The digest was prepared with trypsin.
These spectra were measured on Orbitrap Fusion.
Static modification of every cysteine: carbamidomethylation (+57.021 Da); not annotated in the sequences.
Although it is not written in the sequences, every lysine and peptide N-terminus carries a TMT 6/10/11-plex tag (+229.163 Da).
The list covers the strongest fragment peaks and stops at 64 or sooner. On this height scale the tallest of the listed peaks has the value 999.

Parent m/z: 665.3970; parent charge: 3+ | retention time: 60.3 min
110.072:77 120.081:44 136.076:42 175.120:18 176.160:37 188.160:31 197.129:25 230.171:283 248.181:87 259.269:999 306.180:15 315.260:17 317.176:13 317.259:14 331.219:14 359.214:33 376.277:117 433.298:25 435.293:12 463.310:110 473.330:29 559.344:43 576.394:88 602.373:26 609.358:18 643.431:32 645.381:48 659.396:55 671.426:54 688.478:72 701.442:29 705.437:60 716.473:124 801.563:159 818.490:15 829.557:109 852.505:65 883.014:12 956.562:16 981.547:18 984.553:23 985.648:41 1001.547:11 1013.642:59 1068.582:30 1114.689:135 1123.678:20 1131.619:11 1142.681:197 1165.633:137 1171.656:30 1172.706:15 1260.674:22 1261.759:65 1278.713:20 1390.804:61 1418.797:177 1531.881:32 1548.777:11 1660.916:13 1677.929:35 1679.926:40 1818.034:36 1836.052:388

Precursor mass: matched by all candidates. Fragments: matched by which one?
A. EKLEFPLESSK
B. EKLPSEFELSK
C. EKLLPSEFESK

Selected: B, EKLPSEFELSK.

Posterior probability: 99%
What each peak is: tag ion = 230.171 | b6 = 1142.681 | b8 = 1418.797 | a3 = 801.563 | y8 = 1165.633 | a6 = 1114.689 | b2 = 716.473 | y1 = 376.277 | y2 = 463.310 | b3 = 829.557 | y3 = 576.394 | a2 = 688.478 | y5 = 852.505 | a8 = 1390.804 | y4 = 705.437 | b5 = 1013.642 | precursor-H2O+++ = 659.396 | b7++ = 645.381 | imm. F = 120.081 | a5 = 985.648 | b1 = 359.214 | b9 = 1531.881 | y7 = 1068.582 | y9 = 1278.713 | y6 = 981.547 | y10++ = 818.490 | a1 = 331.219